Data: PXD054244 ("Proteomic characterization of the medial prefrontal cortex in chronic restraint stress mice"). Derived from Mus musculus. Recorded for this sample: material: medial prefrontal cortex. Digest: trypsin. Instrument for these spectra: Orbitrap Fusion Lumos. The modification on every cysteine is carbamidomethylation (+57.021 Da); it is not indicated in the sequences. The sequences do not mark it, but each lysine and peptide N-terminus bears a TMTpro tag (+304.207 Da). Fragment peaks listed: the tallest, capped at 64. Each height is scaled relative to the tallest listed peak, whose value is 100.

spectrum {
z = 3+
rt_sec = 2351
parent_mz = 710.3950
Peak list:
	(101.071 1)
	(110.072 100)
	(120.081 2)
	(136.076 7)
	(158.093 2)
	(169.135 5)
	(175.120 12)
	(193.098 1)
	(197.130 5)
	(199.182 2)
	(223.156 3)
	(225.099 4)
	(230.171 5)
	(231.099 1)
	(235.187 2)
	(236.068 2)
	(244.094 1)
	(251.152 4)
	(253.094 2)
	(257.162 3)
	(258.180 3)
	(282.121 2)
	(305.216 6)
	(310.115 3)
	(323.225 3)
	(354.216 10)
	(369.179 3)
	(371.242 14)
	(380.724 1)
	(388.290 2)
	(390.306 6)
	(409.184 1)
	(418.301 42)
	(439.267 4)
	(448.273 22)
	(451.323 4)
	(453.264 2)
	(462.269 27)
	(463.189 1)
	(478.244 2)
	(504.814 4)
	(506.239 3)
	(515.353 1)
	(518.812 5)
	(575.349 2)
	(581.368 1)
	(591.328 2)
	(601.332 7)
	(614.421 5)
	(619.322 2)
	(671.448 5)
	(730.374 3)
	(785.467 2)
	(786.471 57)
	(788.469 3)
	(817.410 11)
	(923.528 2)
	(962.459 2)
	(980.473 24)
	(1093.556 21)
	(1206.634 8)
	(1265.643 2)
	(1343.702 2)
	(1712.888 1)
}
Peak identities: y1 (175.120); y3 (371.242); y5 (601.332); y6 (730.374); y7 (817.410); y8 (980.473); y9 (1093.556); y10 (1206.634); y11 (1343.702); b1 (418.301); b2 (515.353); b3 (614.421); b4 (671.448); b5 (786.471); b6 (923.528); b6(2+) (462.269); b7(2+) (518.812); b8(2+) (575.349); y1-NH3 (158.093); y2-NH3 (257.162); y3-NH3 (354.216); y8-H2O (962.459); b6-H2O(2+) (453.264); a1 (390.306); internal PV-CO (169.135); internal PV (197.130); internal HL-CO (223.156); internal DH-CO (225.099); internal ET (231.099); internal HL (251.152); internal DH (253.094); internal GDH (310.115); internal PVGD (369.179); internal VGDH (409.184); internal PVGDH (506.239); internal PVGDHL (619.322); Imm-H (110.072); Imm-Y (136.076); intact tag (305.216)
Call: LPVGDHLIYSETEPVR
Conf.: confident
Modifications: only the fixed ones | Elemental formula: C90[13C]7H154N22[15N]2O29 | Share of listed intensity explained: 85% | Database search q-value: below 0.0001 | Taxon: Mus musculus